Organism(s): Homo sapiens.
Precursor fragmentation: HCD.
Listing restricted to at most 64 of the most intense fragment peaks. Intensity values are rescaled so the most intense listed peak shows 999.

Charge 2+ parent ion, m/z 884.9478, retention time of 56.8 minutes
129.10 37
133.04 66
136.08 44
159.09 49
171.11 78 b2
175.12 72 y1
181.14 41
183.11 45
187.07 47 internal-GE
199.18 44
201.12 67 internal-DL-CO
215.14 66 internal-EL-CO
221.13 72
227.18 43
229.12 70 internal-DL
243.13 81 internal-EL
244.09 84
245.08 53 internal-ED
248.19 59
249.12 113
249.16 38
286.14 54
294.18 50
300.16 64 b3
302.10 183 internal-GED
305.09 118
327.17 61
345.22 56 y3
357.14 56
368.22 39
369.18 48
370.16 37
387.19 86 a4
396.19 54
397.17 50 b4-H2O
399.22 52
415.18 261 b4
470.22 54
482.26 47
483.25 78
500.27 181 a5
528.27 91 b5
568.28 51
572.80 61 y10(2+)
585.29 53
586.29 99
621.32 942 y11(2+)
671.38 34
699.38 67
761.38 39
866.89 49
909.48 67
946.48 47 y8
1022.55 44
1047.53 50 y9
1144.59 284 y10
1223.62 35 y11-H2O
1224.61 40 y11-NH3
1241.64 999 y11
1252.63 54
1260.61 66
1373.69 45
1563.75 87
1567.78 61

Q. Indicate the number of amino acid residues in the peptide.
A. 16 residues long.

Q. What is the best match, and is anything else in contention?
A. LGEDLPPTTELEEGLR
Conf.: highly likely, 90%

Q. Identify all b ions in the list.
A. b2, b3, b4 and b5.

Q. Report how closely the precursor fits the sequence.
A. A theoretical m/z of 884.9518 puts the error at -4.5 ppm.

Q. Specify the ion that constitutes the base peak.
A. m/z 1241.64: y11, the last 11 residues (PPTTELEEGLR), charge 1+.